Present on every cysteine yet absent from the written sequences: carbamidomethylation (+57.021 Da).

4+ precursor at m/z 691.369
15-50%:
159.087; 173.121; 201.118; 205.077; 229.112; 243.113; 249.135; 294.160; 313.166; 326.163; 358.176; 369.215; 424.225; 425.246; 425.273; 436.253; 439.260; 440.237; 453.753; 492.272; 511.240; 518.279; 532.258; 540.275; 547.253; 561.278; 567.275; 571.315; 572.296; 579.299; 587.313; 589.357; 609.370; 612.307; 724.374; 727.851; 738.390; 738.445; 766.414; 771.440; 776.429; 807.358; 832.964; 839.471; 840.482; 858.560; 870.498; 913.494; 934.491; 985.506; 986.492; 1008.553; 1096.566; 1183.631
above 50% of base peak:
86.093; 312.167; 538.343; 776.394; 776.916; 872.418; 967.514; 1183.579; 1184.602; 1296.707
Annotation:
ion	m/z
y4	538.343
y7	839.471
y8	967.514
y9	1096.566
y11	1296.707
y15^2+	832.964
b5	547.253
b8	872.418
b9	985.506
y9-17^2+	540.275
Proposed peptide: MSSLQPVELLLPSALSEQTEALIHR
Confidence: strong, 90%
Modifications: none
Formula: C121H204N32O39S
Monoisotopic mass: 2761.4684 Da
Matched intensity: 19%
Bonds covered: 9 of 24
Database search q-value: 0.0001
Source protein: DNA mismatch repair protein Msh3 (MSH3, P20585)
Location: 418-442
Species: Homo sapiens

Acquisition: Organism of origin: Homo sapiens. Experimental condition: strain: 201B7 induced pluripotent stem cell line (passage 32); material: cell lysate tryptic digest. The proteins were cleaved with trypsin. Instrument = TripleTOF 5600.